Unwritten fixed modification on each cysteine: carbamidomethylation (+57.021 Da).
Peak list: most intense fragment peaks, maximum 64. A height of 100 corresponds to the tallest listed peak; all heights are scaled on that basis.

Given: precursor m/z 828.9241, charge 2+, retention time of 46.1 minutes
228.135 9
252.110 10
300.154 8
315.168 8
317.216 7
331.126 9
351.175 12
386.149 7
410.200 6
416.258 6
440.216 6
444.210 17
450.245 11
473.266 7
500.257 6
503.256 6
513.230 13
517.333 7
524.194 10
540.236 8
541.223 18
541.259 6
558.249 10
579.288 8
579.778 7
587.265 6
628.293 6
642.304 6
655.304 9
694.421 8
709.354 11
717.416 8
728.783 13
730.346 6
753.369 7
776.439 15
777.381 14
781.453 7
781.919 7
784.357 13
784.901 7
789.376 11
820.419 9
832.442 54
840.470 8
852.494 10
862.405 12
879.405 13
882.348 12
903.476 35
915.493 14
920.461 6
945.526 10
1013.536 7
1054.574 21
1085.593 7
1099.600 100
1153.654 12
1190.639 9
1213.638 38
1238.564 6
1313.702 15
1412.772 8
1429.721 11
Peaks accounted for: b2 (228.135), b3 (315.168), y3 (317.216), int NSE (331.126), int ENPV (440.216), b4 (444.210), y5 (517.333), b5-H2O (540.236), b5-NH3 (541.223), b5 (558.249), b6 (655.304), y7 (717.416), precursor-NH3^2 (820.419), y8 (832.442), y9 (903.476), y11 (1099.600), y12 (1213.638), y14 (1429.721)
Ranking:
- LNSENPVADAESIVAK | 0.99
Modifications: none; Molecular formula: C70H117N19O27; Mass error: -1.8 ppm; Share of listed intensity explained: 46%; Backbone bonds with an ion: 10 of 15; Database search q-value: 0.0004; Measured neutral mass: 1655.834 Da; Order taken from the database: L1-N2, A10-E11, S12-I13, V14-K16

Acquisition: Organism of origin: Arabidopsis thaliana. Sample details: extract: IgG bead affinity purification, in-gel tryptic digest. Protease for the digest: trypsin. Data were collected on maXis.